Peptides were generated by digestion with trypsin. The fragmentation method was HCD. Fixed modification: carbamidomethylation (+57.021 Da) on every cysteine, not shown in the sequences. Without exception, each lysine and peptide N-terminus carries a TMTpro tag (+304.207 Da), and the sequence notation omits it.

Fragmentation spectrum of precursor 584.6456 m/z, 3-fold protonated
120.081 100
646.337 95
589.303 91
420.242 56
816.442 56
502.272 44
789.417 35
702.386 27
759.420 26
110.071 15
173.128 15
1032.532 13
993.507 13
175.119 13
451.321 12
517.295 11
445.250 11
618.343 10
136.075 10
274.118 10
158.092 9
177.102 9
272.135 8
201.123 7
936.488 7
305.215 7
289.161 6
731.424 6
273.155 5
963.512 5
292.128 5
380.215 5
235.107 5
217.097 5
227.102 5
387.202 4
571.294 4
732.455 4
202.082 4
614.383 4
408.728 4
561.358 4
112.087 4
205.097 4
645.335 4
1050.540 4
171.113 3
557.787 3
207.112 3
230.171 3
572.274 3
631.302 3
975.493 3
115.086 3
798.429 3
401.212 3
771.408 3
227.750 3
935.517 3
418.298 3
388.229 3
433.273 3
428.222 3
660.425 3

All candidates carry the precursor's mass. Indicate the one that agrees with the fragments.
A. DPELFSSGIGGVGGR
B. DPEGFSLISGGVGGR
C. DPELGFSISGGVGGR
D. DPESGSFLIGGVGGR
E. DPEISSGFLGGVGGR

Answer: C (DPELGFSISGGVGGR). Per candidate, the matched b and y ions number 11 for A, 11 for B, 17 for C, 8 for D and 10 for E.

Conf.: 99%
Explained peaks:
  120.08 F immonium
  646.34 b(3)
  589.30 y(7)
  420.24 b(1)
  816.44 b(5)
  502.27 y(6)
  789.42 y(9)
  702.39 y(8)
  759.42 b(4)
  173.13 SI-CO internal
  1032.53 b(7)-H2O
  993.51 y(11)
  175.12 y(1)
  517.30 b(2)
  445.25 y(5)
  618.34 a(3)
  274.12 GFS-H2O internal
  158.09 y(1)-NH3
  177.10 GF-CO internal
  272.14 y(3)-NH3
  201.12 SI internal
  936.49 y(10)
  305.22 tag ion
  289.16 y(3)
  731.42 a(4)
  963.51 b(6)
  292.13 GFS internal
  235.11 FS internal
  217.10 FS-H2O internal
  227.10 PE internal
  571.29 y(7)-H2O
  202.08 SGG internal
  112.09 R-NH3 immonium
  205.10 GF internal
  1050.54 b(7)
  171.11 LG internal
  207.11 FS-CO internal
  572.27 y(7)-NH3
  975.49 y(11)-H2O
  798.43 b(5)-H2O
  771.41 y(9)-H2O
  935.52 a(6)
  388.23 y(4)
  428.22 y(5)-NH3